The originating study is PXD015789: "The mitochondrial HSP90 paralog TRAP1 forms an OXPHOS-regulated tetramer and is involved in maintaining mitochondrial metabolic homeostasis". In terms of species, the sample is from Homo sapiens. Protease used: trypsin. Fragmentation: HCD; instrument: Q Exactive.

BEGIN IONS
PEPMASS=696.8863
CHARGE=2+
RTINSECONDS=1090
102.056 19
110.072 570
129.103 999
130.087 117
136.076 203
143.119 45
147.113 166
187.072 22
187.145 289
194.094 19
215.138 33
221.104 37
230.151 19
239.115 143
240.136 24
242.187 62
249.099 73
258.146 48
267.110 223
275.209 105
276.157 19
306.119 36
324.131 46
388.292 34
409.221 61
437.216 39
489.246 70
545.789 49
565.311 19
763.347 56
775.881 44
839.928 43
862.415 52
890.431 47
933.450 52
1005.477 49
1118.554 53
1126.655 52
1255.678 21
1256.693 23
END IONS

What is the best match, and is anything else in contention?
  HEGLKNYYLKK (secure)

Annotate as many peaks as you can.
102.056 is Imm-E | 110.072 is Imm-H | 129.103 is y1-H2O | 130.087 is y1-NH3 | 136.076 is Imm-Y | 147.113 is y1 | 187.072 is internal EG | 239.115 is a2 | 242.187 is internal LK | 249.099 is b2-H2O | 267.110 is b2 | 275.209 is y2 | 306.119 is b3-H2O | 324.131 is b3 | 388.292 is y3 | 409.221 is a4 | 437.216 is b4 | 565.311 is b5 | 1005.477 is b8 | 1118.554 is b9 | 1126.655 is y9